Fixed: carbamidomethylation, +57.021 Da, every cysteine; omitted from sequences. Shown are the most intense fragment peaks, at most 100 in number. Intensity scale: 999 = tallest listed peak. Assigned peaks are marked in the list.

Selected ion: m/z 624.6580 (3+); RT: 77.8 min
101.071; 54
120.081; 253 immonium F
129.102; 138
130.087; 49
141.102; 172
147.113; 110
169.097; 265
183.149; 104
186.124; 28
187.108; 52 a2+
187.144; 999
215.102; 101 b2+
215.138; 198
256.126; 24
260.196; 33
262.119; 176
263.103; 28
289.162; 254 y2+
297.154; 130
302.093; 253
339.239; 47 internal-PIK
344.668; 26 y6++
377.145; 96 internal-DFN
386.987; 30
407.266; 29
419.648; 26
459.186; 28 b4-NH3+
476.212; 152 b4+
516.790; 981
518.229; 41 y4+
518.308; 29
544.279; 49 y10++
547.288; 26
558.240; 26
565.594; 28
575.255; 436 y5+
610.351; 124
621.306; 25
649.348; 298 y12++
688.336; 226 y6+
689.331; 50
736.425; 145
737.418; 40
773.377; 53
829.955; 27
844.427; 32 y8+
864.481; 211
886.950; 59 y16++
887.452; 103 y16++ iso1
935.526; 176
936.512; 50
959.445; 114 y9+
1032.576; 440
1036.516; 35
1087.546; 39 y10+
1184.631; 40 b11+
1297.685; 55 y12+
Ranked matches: {"VDFNVPIKN(+0.98)GVIGNDNR": "99%"}
Modified residues: deamidation on N9
Matched intensity: 32%
Bonds covered: 11 of 16
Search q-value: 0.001
Neutral mass: 1870.952 Da

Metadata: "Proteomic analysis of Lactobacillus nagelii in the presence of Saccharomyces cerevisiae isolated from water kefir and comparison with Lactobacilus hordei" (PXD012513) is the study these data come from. Recorded for this sample: organism: Liquorilactobacillus hordei; strain: TMW 1.1822; material: whole culture cells; treatment: none (single culture); time: 10 hour; medium: water kefir medium. Digestion protease: trypsin. Instrument = Q Exactive HF; fragmentation = HCD.